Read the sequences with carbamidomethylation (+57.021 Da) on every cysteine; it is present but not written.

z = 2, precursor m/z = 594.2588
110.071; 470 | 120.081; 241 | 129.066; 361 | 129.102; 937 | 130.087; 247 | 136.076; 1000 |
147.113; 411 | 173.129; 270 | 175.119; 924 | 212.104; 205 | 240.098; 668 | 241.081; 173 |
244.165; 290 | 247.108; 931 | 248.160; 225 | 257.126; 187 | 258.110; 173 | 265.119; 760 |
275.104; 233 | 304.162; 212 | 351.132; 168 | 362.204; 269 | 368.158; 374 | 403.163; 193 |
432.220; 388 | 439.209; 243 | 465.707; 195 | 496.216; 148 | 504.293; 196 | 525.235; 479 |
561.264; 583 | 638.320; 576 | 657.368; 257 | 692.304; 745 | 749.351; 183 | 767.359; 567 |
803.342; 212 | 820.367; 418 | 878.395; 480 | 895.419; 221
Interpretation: [-17.0265]-QQQQMEQER
Probability correct: 99%
Calculated mass: 1186.5037 Da; Matched intensity: 33%; Bonds covered: 7 of 8; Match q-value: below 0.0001; Species: Homo sapiens
Ions assigned:
110.071; 470 <n/a> | 120.081; 241 <n/a> | 129.066; 361 <n/a> | 129.102; 937 <n/a> | 130.087; 247 <n/a> | 136.076; 1000 <n/a> |
147.113; 411 <n/a> | 173.129; 270 <n/a> | 175.119; 924 <y1> | 212.104; 205 <a2> | 240.098; 668 <b2> | 241.081; 173 <n/a> |
244.165; 290 <n/a> | 247.108; 931 <n/a> | 248.160; 225 <n/a> | 257.126; 187 <n/a> | 258.110; 173 <n/a> | 265.119; 760 <n/a> |
275.104; 233 <n/a> | 304.162; 212 <y2> | 351.132; 168 <b3-NH3> | 362.204; 269 <n/a> | 368.158; 374 <b3> | 403.163; 193 <n/a> |
432.220; 388 <y3> | 439.209; 243 <n/a> | 465.707; 195 <y7-H2O 2+> | 496.216; 148 <b4> | 504.293; 196 <n/a> | 525.235; 479 <n/a> |
561.264; 583 <y4> | 638.320; 576 <n/a> | 657.368; 257 <n/a> | 692.304; 745 <y5> | 749.351; 183 <n/a> | 767.359; 567 <n/a> |
803.342; 212 <y6-NH3> | 820.367; 418 <y6> | 878.395; 480 <n/a> | 895.419; 221 <n/a>

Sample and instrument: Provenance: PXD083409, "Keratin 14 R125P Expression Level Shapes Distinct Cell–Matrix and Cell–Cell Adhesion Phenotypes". The sample analysed here came from Homo sapiens. Proteins were cut into peptides with trypsin. Measured on Q Exactive HF.